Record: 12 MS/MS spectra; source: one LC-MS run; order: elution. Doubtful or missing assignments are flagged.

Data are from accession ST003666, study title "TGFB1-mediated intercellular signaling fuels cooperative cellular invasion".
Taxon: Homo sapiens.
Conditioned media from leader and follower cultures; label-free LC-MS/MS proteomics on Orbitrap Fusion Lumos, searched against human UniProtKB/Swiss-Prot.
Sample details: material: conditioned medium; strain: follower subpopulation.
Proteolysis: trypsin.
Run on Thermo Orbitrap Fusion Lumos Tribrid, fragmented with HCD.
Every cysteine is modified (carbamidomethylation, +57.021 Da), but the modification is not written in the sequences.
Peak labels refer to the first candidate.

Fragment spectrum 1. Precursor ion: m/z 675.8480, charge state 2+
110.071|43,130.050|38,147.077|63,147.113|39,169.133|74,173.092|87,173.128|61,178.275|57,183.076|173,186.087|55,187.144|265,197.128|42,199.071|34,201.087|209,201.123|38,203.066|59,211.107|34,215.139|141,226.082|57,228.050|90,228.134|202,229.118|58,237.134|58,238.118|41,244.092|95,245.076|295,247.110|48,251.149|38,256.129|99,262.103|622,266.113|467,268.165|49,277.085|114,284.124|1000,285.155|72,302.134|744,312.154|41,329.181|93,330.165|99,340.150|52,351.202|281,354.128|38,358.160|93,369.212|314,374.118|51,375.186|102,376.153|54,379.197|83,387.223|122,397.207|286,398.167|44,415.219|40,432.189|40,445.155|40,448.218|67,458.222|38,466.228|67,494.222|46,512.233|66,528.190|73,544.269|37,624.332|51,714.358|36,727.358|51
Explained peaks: none made
Top candidate: no peptide assigned

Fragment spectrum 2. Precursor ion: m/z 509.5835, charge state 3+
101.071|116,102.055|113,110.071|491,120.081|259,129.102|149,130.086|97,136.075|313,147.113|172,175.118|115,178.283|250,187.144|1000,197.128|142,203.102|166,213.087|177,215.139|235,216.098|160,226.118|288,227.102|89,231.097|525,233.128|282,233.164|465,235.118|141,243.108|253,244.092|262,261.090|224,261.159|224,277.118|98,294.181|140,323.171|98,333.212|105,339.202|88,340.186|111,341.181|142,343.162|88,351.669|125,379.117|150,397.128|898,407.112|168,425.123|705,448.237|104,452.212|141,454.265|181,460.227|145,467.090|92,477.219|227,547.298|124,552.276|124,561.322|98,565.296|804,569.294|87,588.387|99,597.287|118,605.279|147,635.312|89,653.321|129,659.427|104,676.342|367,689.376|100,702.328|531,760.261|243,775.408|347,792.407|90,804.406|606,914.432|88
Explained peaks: y2 +HS at 243.108, y4 +PH at 477.219, y6 +GA at 605.279, y7 +P at 702.328, y7++ at 351.669, b3 +LPE at 340.186, b5 +PQ at 565.296, PGA internal at 226.118, PQP internal at 323.171, PEPQ internal at 452.212, PGAPH internal at 460.227, PGAPHH internal at 597.287, immonium Q at 101.071, immonium E at 102.055, immonium H at 110.071, immonium Y at 136.075
Top candidate: LPEPQPYPGAPHHS
ID confidence: 0.80
Also possible: n/a

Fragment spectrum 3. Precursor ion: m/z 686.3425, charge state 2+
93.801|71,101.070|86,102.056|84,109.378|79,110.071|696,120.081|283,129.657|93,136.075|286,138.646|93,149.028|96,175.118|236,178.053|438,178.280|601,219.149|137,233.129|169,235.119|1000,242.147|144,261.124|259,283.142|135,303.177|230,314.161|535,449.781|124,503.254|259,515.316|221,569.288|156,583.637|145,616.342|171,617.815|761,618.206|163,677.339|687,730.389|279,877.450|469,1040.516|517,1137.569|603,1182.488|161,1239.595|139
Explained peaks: y1 +R at 175.118, y3 +GA at 303.177, y5 +AE at 503.254, y6 +L at 616.342, y7 +N at 730.389, y8 +F at 877.450, y9 +Y at 1040.516, y10 +P at 1137.569, y10++ at 569.288, y11++ +P at 617.815, b2 +HP at 235.119, b3-H2O at 314.161, prec-H2O++ at 677.339, PY-CO internal at 233.129, PY internal at 261.124, immonium E at 102.056, immonium H at 110.071, immonium F at 120.081, immonium Y at 136.075
Top candidate: HPPYFNLAEGAR
ID confidence: 0.99
Also possible: n/a

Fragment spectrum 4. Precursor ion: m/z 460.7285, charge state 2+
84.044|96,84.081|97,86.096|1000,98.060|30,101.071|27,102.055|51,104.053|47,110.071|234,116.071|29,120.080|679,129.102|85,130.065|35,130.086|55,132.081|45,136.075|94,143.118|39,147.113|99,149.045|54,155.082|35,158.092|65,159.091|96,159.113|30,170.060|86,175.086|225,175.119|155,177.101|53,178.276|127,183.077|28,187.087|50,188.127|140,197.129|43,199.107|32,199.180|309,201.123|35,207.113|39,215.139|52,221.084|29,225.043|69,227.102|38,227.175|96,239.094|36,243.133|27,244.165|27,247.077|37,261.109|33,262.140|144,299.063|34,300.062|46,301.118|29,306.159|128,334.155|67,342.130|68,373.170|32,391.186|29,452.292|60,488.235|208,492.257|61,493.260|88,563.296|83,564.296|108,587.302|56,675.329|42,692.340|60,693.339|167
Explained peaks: y1 +K at 147.113, y2 +D at 262.140, y3 +E at 391.186, y4 +P at 488.235, y5 +V at 587.302, b2 +FW at 334.155, y1-H2O at 129.102, y1-NH3 at 130.086, y3-H2O at 373.170, a2 at 306.159, PED internal at 342.130, immonium E-H2O at 84.044, immonium K-NH3 at 84.081, immonium E at 102.055, immonium F at 120.080, immonium W at 159.091
Top candidate: FWVPEDK
ID confidence: 0.80
Also possible: n/a

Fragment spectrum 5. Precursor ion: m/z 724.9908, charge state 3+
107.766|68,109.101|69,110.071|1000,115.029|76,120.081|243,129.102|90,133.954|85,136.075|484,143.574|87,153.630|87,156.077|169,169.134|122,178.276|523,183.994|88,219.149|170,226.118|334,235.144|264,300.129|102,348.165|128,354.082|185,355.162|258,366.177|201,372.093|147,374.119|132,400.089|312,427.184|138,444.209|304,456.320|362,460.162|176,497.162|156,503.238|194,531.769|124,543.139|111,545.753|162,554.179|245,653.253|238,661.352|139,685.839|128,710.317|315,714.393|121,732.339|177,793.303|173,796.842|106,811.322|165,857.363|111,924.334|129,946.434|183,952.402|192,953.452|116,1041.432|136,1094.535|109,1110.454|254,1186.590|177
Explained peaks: y4 at 444.209, y6 +EH at 710.317, y8 +HV at 946.434, b4 at 497.162, b5 +G at 554.179, b6 +V at 653.253, b8 +AS at 811.322, b10 +MV at 1041.432, b14++ at 732.339, b15++ +E at 796.842, y4-NH3 at 427.184, b8-H2O at 793.303, b9-H2O at 924.334, b11-H2O at 1110.454, HVE-H2O internal at 348.165, PQE internal at 355.162, HVE internal at 366.177, HVEH internal at 503.238, immonium H at 110.071
Top candidate: DDEHGVASMVSVHVEHPQEA
ID confidence: 0.90
Also possible: n/a

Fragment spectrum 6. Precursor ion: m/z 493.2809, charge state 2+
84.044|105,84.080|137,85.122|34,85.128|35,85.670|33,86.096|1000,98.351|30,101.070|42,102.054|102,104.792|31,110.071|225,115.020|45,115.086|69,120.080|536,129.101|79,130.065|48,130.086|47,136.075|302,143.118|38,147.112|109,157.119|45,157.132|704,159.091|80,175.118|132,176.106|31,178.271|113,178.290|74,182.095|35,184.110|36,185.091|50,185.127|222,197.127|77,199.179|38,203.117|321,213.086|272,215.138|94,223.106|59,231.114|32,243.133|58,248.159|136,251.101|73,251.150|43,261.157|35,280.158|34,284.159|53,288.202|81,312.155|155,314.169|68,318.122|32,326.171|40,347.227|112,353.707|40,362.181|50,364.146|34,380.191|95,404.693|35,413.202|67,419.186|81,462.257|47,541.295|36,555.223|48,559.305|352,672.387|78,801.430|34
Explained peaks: y1 +K at 147.112, y2 +T at 248.159, y3 +V at 347.227, y4 +D at 462.257, y5 +P at 559.305, y5++ at 280.158, y6 +L at 672.387, y7 +E at 801.430, b2 +AL at 185.127, b3 +E at 314.169, y1-H2O at 129.101, y1-NH3 at 130.086, y5-H2O at 541.295, a2 at 157.132, PD-CO internal at 185.091, PD internal at 213.086, LE-CO internal at 215.138, LE internal at 243.133, PDV internal at 312.155, LPD internal at 326.171, PDVT internal at 413.202, immonium E-H2O at 84.044, immonium K-NH3 at 84.080, immonium L/I at 86.096, immonium E at 102.054
Top candidate: ALELPDVTK
ID confidence: 0.99
Also possible: n/a

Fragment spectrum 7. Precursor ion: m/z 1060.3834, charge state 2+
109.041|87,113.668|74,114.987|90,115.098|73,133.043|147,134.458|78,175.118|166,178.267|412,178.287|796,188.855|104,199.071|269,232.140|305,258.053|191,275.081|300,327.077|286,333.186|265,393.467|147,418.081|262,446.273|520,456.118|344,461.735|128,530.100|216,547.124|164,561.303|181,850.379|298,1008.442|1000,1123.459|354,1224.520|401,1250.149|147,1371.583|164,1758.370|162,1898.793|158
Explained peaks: y1 +R at 175.118, y2 +G at 232.140, y3 +T at 333.186, y4 +L at 446.273, y5 +D at 561.303, y7 +CE at 850.379, y9 +GT at 1008.442, y10 +D at 1123.459, y11 +T at 1224.520, y12 +F at 1371.583, b2 +CN(-17.03) at 258.053, b3 +C at 418.081, b4 +E at 547.124, b4-NH3 at 530.100, a1 at 133.043
Top candidate: CN(-17.03)CESDFTDGTCEDLTGR
ID confidence: 0.70
Also possible: n/a

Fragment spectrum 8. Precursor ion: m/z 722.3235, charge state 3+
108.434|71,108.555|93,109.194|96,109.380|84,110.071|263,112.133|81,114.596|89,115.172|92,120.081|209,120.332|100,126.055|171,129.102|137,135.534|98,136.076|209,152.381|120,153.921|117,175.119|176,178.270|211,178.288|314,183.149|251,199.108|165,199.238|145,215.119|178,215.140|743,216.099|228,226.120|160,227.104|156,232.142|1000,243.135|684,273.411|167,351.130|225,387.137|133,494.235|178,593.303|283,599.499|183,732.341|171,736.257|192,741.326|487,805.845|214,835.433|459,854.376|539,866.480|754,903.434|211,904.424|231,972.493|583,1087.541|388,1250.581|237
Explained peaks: y1 +R at 175.119, y2 +G at 232.142, y4 +FD at 494.235, y5 +V at 593.303, y7 +LE at 835.433, y8 +H at 972.493, y10 +YD at 1250.581, y12++ +CA at 741.326, y13++ +E at 805.845, y14++ +P at 854.376, b2 +IE at 243.135, a2 at 215.140, PE-CO internal at 199.108, SQ internal at 216.099, QP internal at 226.120, PE internal at 227.104, PEC internal at 387.137, PECAYD internal at 736.257, immonium H at 110.071, immonium F at 120.081, immonium Y at 136.076
Top candidate: IESQPECAYDHLEVFDGR
ID confidence: 0.99
Also possible: n/a

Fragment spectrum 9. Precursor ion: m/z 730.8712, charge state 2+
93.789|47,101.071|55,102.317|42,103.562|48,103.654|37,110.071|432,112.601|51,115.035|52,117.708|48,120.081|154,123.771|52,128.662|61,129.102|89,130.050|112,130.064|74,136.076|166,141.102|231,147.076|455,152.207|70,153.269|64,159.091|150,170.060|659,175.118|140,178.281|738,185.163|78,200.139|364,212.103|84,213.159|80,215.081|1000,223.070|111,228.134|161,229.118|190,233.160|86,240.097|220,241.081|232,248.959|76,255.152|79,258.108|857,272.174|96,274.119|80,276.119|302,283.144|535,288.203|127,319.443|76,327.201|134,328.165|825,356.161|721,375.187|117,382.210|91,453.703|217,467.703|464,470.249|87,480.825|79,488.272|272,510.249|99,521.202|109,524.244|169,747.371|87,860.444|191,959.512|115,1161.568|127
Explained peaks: y1 +R at 175.118, y2 +I at 288.203, y7 at 860.444, y8 +V at 959.512, y10 +DS at 1161.568, a2 at 272.174, immonium W at 159.091
Top candidate: IWDSVLSNEEIR
ID confidence: 0.85
Also possible: n/a

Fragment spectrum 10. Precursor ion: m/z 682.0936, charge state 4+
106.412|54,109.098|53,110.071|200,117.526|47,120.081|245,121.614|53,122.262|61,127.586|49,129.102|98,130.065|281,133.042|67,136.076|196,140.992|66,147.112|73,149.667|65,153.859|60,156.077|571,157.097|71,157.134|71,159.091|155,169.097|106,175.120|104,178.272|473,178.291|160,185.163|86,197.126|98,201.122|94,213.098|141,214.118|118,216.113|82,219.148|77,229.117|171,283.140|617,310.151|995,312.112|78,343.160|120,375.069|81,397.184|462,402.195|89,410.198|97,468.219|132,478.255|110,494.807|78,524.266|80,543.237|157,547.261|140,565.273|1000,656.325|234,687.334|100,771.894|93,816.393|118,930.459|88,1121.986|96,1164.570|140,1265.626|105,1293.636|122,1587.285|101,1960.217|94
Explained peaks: y1 +H at 156.077, y2 +G at 213.098, y3 +P at 310.151, y4 +S at 397.184, y5 +A at 468.219, y6 +P at 565.273, y6++ at 283.140, b3 +GGV at 214.118, b4 +E at 343.160, b6 +EA at 543.237, b7 +L at 656.325, y6-H2O at 547.261, GV-CO internal at 129.102, GV internal at 157.097, PA internal at 169.097, VE-CO internal at 201.122, VE internal at 229.117, immonium H at 110.071, immonium W at 159.091
Top candidate: GGVEEALVENSVETRPPPWLPASPGH
ID confidence: 0.90
Also possible: n/a

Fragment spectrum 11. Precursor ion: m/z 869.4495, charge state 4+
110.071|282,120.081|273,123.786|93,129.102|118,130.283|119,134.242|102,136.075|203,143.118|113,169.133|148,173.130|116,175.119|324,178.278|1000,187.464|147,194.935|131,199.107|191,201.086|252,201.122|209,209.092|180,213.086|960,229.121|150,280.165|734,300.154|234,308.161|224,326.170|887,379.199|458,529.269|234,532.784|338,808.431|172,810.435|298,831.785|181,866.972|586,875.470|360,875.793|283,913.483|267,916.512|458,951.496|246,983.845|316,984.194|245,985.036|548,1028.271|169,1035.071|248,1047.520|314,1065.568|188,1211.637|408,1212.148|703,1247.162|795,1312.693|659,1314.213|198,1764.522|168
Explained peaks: y1 +R at 175.119, y4 +PQE at 529.269, y9++ at 532.784, y14++ at 810.435, y15++ +I at 866.972, y16++ +V at 916.512, y17++ +H at 985.036, y22++ at 1211.637, y23++ +A at 1247.162, y23+++ at 831.785, y24++ +M at 1312.693, y24+++ at 875.470, y26+++ +DI at 951.496, y27+++ +P at 983.845, b3 +EPV at 326.170, y9-NH3 at 1047.520, b2-H2O at 209.092, b3-H2O at 308.161, b4-H2O at 379.199, a2 at 199.107, AE internal at 201.086, PD internal at 213.086, VAE internal at 300.154, immonium H at 110.071, y22++ iso1 at 1212.148
Top candidate: EPVAEPDIMATN(-17.03)GVVHVITNVLQPPANRPQER
ID confidence: 0.35
Also possible: n/a

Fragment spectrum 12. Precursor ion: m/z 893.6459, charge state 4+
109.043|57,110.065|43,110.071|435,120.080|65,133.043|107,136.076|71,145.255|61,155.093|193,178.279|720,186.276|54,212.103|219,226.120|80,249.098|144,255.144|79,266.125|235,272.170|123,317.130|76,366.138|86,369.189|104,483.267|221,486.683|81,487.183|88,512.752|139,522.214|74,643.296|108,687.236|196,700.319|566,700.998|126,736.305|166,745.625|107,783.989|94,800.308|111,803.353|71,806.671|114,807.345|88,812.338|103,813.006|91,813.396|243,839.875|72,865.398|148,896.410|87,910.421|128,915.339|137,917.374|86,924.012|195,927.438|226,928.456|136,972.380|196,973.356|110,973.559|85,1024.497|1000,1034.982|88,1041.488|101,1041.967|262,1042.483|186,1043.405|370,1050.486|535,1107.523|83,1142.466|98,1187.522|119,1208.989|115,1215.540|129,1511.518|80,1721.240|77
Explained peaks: y2 +PR at 272.170, y4 +PN at 483.267, y5 +C at 643.296, y6 +G at 700.319, y7 +L at 813.396, y8 +N at 927.438, y9 +P at 1024.497, y9++ at 512.752, y15++ at 865.398, y18++ +PLC at 1050.486, y21++ +GCI at 1215.540, b2 +HQ at 266.125, b5 +CTC at 687.236, b6 +I at 800.308, b7 +D at 915.339, b8 +G at 972.380, b8++ at 486.683, b9 +A at 1043.405, b9++ at 522.214, b10 +V at 1142.466, y2-NH3 at 255.144, y3-NH3 at 369.189, y8-NH3 at 910.421, y18-H2O++ at 1041.488, y18-NH3++ at 1041.967, b2-NH3 at 249.098, b21-H2O++ at 1208.989, PN internal at 212.103, PQ internal at 226.120, immonium H at 110.071, immonium C(cam) at 133.043, b8++ iso1 at 487.183
Top candidate: HQCTCIDGAVGCIPLCPQELSLPNLGCPNPR with a calcium ion in place of two protons (+37.947 Da); the site is not settled
ID confidence: 0.90
Also possible: n/a